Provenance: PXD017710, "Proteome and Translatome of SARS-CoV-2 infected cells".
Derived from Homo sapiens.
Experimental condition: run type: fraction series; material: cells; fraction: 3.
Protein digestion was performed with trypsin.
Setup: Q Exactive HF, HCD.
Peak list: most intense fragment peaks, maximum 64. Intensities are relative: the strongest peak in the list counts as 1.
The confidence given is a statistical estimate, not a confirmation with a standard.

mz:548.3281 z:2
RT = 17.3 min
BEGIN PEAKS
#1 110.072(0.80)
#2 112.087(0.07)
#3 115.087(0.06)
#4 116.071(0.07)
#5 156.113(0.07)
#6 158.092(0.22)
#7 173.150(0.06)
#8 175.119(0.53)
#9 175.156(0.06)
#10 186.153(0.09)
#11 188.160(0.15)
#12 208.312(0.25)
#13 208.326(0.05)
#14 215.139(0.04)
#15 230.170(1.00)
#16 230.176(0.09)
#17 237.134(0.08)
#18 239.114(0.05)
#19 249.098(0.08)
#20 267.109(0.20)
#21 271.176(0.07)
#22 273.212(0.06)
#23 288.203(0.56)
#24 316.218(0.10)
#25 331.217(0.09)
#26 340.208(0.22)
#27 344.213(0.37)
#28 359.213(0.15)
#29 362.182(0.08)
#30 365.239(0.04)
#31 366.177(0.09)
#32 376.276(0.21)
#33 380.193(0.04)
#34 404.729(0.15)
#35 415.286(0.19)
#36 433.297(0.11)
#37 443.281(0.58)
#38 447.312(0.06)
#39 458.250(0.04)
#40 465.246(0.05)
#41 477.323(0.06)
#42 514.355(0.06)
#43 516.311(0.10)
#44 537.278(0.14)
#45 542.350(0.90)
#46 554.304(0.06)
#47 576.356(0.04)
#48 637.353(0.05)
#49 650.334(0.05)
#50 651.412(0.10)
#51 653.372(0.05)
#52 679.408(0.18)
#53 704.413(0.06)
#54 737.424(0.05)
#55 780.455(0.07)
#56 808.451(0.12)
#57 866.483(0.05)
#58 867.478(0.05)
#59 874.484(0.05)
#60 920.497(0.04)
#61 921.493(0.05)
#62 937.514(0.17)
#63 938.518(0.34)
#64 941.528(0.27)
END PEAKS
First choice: [TMT6plex]-NVVHELR
How sure: 99%
PTMs: a TMT 6/10/11-plex tag on the N-terminus
Elemental formula: C45[13C]4H83N14[15N]O13
Monoisotopic mass: 1094.6399 Da
Intensity explained: 69%
Bonds covered: 6 of 6
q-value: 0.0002
Protein match: Cytoplasmic dynein 1 heavy chain 1 (DYNC1H1, Q14204)
Residues: 957-963
Organism: Homo sapiens
Order taken from the database: none
Annotation: 175.119 = y1 | 288.203 = y2 | 554.304 = y4 | 653.372 = y5 | 344.213 = b1 | 443.281 = b2 | 542.350 = b3 | 679.408 = b4 | 340.208 = b4(2+) | 808.451 = b5 | 404.729 = b5(2+) | 158.092 = y1-NH3 | 271.176 = y2-NH3 | 537.278 = y4-NH3 | 316.218 = a1 | 415.286 = a2 | 514.355 = a3 | 651.412 = a4 | 780.455 = a5 | 237.134 = internal VH | 239.114 = internal HE-CO | 249.098 = internal HE-H2O | 267.109 = internal HE | 362.182 = internal HEL-H2O | 366.177 = internal VHE | 380.193 = internal HEL | 465.246 = internal VVHE | 110.072 = immonium H | 112.087 = immonium R-NH3 | 230.170 = tag ion